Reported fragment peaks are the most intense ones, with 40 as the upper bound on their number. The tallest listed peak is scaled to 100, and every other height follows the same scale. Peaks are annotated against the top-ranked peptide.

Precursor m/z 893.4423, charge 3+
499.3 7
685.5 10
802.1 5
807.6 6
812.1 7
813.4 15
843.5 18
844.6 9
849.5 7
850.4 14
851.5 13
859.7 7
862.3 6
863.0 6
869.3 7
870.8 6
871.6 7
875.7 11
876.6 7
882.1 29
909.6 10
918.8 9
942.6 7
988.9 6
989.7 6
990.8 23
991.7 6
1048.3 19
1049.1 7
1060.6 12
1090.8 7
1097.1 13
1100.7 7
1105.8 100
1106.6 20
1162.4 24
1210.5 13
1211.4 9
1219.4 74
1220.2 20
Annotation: 499.3 y4 | 685.5 y6 | 843.5 y8 | 942.6 y9 | 1100.7 y11 | 990.8 y18^2 | 1048.3 y19^2 | 1105.8 y20^2 | 1162.4 y21^2 | 1219.4 y22^2 | 813.4 y22^3 | 862.3 b7 | 918.8 b16^2 | 844.6 y8+i
Match: LQNLN(deam)DYDLTHLHSAVSAGEPLNR
ID confidence: 0.70
Close rivals: LQN(deam)LNDYDLTHLHSAVSAGEPLNR (0.10); something unlisted (0.20)
Measured neutral mass: 2677.305 Da

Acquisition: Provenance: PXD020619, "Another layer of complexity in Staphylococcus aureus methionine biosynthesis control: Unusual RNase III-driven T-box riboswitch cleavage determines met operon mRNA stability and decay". Sample origin: Staphylococcus aureus subsp. aureus str. Newman. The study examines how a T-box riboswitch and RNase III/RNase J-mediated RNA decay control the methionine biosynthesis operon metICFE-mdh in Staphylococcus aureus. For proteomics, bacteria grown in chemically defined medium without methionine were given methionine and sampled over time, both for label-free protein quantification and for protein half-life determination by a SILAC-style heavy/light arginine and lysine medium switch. Proteins were proteolysed with trypsin. Peptide fragmentation: CID. Fragment m/z values are accurate only to about 0.5.